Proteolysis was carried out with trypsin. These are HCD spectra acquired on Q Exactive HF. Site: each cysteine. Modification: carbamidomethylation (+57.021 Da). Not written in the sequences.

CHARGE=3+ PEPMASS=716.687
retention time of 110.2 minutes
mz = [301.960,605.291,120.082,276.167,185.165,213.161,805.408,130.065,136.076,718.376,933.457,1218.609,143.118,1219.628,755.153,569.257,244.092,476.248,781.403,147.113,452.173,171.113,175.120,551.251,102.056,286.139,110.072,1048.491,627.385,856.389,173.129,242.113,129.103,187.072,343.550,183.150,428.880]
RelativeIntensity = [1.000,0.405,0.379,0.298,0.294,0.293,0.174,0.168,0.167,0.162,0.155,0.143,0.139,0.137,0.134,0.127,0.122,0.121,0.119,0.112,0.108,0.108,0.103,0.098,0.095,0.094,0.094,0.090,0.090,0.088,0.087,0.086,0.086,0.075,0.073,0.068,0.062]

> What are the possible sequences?
  EADATVLVMGLDQSIEAETR (very strong)

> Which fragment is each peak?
{"y1": 175.120, "y2": 276.167, "y4": 476.248, "y5": 605.291, "y6": 718.376, "y7": 805.408, "y9": 1048.491, "y11": 1218.609, "y14^2": 781.403, "b6-H2O": 569.257, "a1": 102.056, "int(GLD)": 286.139}

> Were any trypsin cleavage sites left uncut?
The peptide contains none.

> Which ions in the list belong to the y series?
y1, y2, y4, y5, y6, y7, y9, y11 and y14.

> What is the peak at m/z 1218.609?
m/z 1218.609, ion y11, the last 11 residues (GLDQSIEAETR), charge 1+.